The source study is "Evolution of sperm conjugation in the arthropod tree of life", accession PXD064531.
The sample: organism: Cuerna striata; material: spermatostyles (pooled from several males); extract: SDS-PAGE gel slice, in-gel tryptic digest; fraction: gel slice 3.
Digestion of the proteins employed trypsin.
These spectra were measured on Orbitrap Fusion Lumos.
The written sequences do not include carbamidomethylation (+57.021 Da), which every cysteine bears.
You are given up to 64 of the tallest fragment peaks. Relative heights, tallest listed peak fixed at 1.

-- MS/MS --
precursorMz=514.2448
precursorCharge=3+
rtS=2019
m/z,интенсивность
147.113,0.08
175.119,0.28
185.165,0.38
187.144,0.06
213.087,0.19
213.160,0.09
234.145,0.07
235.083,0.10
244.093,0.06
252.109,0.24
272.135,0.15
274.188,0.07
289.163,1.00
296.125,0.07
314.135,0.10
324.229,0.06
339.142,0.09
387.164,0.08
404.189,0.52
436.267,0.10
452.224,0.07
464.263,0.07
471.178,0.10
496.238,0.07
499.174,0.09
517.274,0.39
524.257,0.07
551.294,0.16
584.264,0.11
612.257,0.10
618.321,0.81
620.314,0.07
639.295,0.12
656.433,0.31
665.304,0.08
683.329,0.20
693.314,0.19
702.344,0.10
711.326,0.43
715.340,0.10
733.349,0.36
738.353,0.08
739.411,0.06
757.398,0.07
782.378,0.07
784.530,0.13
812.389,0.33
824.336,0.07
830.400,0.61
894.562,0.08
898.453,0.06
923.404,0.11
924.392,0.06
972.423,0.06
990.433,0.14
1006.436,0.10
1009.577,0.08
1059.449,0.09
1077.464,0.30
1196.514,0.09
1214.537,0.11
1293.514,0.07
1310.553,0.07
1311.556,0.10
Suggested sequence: VINHSCPDTIDNR, 99%
Theoretical neutral mass: 1539.7100 Da
Mass error: +1.7 ppm
Matched intensity: 76%
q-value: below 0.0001
Measured neutral mass: 1539.713 Da
Order taken from the database: V1-I2, N3-H4
Labelled peaks:
m/z 175.119: y1
m/z 185.165: a2
m/z 213.087: internal PD
m/z 213.160: b2
m/z 252.109: internal NH
m/z 272.135: y2-17
m/z 289.163: y2
m/z 296.125: internal PDT-18
m/z 314.135: internal PDT
m/z 339.142: internal NHS
m/z 387.164: y3-17
m/z 404.189: y3
m/z 436.267: a4
m/z 452.224: internal INHS
m/z 464.263: b4
m/z 499.174: internal NHSC
m/z 517.274: y4
m/z 551.294: b5
m/z 618.321: y5
m/z 683.329: a6
m/z 693.314: b6-18
m/z 711.326: b6
m/z 715.340: y6-18
m/z 733.349: y6
m/z 812.389: y7-18
m/z 830.400: y7
m/z 923.404: b8
m/z 972.423: y8-18
m/z 990.433: y8
m/z 1006.436: b9-18
m/z 1059.449: y9-18
m/z 1077.464: y9
m/z 1196.514: y10-18
m/z 1310.553: y11-18
m/z 1311.556: y11-18 isotope